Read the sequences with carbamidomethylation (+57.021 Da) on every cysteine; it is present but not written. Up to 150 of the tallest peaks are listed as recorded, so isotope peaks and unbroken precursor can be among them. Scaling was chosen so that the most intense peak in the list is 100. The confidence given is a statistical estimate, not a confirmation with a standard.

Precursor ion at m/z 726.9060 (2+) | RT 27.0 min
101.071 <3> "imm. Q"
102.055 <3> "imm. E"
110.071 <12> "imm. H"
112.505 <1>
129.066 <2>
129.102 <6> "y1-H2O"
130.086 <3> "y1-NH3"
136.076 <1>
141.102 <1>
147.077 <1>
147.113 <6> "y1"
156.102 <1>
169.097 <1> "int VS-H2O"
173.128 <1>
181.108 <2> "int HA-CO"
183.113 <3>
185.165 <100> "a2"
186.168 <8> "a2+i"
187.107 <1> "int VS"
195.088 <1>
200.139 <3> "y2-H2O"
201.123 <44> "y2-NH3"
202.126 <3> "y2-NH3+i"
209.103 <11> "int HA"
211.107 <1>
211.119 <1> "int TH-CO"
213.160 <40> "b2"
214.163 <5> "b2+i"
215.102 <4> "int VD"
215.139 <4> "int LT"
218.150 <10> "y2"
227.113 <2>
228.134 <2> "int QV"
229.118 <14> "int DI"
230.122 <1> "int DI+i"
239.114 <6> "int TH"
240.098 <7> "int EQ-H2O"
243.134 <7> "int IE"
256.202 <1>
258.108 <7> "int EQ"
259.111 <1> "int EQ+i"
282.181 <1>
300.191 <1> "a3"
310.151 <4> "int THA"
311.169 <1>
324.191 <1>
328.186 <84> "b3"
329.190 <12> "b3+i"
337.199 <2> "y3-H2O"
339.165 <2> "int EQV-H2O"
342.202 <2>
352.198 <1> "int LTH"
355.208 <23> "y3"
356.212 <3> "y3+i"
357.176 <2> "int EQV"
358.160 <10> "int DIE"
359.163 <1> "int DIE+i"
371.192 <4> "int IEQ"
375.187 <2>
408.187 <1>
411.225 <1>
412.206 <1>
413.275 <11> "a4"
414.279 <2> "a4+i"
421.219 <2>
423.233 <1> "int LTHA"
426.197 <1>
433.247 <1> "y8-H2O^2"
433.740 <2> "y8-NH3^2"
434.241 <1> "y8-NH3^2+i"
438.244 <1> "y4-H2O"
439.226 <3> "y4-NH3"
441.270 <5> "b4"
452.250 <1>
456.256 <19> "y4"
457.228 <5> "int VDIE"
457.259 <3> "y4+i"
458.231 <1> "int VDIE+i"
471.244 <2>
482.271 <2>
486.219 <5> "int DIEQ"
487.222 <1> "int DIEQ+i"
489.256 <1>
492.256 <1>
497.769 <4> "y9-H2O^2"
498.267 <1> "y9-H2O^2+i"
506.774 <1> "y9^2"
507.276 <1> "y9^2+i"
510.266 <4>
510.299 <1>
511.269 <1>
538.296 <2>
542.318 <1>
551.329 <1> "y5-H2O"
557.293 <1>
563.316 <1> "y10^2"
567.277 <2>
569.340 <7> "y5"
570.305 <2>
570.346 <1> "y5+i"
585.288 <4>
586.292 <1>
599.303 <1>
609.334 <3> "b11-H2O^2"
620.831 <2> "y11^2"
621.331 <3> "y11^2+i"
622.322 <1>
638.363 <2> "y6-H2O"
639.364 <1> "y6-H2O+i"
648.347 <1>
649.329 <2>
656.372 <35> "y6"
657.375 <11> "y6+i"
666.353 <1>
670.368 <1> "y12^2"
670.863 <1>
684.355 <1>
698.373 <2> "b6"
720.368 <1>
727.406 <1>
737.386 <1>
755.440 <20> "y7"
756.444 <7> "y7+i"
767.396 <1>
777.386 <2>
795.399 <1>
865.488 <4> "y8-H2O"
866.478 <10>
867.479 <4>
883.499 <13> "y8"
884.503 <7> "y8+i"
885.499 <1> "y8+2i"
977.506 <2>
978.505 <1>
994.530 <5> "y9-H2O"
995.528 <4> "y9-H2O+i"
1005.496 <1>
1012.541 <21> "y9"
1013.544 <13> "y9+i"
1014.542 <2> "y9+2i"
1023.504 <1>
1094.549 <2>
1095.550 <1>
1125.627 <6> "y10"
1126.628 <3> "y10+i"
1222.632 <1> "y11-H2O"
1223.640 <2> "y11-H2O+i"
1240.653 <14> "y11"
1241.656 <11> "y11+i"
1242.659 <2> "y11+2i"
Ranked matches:
1) LVDIEQVSLTHAK 99%
PTMs: none
Calculated mass: 1451.7984 Da
Precursor error: -0.7 ppm
Share of listed intensity explained: 89%
Protein match: DNA-directed RNA polymerase subunit alpha (rpoA, B6EPU9)
Location: 13-25
Taxon: Aliivibrio salmonicida

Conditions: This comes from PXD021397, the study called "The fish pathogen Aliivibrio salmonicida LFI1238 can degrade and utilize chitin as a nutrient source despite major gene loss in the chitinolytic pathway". The sample comes from Aliivibrio salmonicida LFI1238. Sample conditions: strain: LFI1238; medium: minimal medium with 1% beta-chitin as sole carbon source; time: mid-exponential phase. The enzyme used for digestion was trypsin. Acquisition: HCD on Q Exactive.